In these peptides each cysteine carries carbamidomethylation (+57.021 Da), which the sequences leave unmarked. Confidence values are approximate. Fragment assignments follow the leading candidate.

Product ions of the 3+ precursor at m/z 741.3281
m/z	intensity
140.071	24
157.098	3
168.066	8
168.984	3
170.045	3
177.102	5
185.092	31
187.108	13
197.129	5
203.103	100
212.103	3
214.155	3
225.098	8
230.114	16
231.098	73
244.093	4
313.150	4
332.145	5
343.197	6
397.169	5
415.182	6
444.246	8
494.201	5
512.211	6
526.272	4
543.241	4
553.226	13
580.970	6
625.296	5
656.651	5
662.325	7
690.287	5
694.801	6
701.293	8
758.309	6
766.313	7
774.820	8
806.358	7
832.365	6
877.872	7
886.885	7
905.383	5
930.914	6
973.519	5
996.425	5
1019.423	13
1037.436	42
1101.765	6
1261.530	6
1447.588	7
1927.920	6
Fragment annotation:
* 203.103 = a2
* 231.098 = b2
* 1037.436 = y9
* 185.092 = internal-PS
* 230.114 = internal-TQ
* 553.226 = y5
* 1019.423 = y9-H2O
* 225.098 = internal-SH
* 701.293 = internal-PSYHTD
* 774.820 = y14^2+
* 444.246 = internal-TTQL
* 886.885 = y16-NH3^2+
* 1447.588 = y13
* 766.313 = y14-NH3^2+
* 415.182 = b4-H2O
* 343.197 = internal-TQL
* 1261.530 = y11
* 332.145 = b3
* 690.287 = y6
* 543.241 = b5-H2O
* 212.103 = internal-TQ-H2O
* 157.098 = internal-PS-CO
Best match: TETTQLTADSHPSYHTDGFN
Conf.: highly likely, 90%
Formula: C94H136N26O37
Theoretical neutral mass: 2220.9560 Da
Share of listed intensity explained: 68%
Backbone bonds with an ion: 8 of 19
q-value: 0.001
Species: Mus musculus
Measured neutral mass: 2220.962 Da

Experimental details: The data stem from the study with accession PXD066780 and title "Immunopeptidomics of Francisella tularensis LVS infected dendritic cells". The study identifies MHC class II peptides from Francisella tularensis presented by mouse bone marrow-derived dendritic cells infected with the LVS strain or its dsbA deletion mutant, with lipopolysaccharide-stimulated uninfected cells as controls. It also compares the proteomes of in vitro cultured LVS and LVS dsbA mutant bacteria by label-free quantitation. Protease: none. Spectra from Q Exactive.